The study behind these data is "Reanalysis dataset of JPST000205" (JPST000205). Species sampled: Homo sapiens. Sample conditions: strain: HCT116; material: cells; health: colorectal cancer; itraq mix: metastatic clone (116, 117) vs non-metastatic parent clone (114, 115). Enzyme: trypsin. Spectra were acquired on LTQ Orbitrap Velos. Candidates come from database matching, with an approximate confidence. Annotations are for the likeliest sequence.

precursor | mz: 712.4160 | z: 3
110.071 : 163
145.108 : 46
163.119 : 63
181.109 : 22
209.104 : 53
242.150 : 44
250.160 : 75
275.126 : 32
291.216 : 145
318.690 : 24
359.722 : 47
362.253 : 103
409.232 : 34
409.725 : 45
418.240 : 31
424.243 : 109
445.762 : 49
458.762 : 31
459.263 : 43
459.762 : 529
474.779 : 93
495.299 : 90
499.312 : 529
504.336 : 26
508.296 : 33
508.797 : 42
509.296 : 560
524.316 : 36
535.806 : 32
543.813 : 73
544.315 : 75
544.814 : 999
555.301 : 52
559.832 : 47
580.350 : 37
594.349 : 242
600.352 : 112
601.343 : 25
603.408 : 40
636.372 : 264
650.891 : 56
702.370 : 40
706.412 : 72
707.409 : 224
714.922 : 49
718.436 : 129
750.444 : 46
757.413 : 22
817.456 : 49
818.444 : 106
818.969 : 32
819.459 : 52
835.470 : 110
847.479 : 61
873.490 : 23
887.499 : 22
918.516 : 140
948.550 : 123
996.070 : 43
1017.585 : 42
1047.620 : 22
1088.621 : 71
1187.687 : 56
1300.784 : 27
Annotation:
mz,ion
110.07,immonium H
145.11,cleaved tag
181.11,int. AH-CO
209.10,int. AH
242.15,int. LQ
250.16,y3++
275.13,int. HH
291.22,y1+
318.69,y4++
359.72,b4++
362.25,y2+
409.73,y6-NH3++
418.24,y6++
424.24,b5++
459.76,b6++
474.78,y7++
499.31,y3+
504.34,b2+
509.30,b7++
524.32,y8++
535.81,b8-H2O++
544.81,b8++
559.83,y9++
594.35,b9++
603.41,b3+
636.37,y4+
650.89,b10++
706.41,prec-H2O+++
707.41,y5+
714.92,b11++
718.44,b4+
750.44,b12++
818.44,y6-NH3+
818.97,b13++
835.47,y6+
847.48,b5+
887.50,b14++
918.52,b6+
948.55,y7+
1017.59,b7+
1047.62,y8+
1088.62,b8+
1187.69,b9+
1300.78,b10+
Peptide call: (itraq4)-SK(itraq4)VDEAVAVLQAHHAK(itraq4) (0.99)
Calculated monoisotopic mass: 2134.2224 Da | Protein: Polyadenylate-binding protein 4 (PABPC4, Q13310) | Position in protein: 614-629 | Measured neutral mass: 2134.226 Da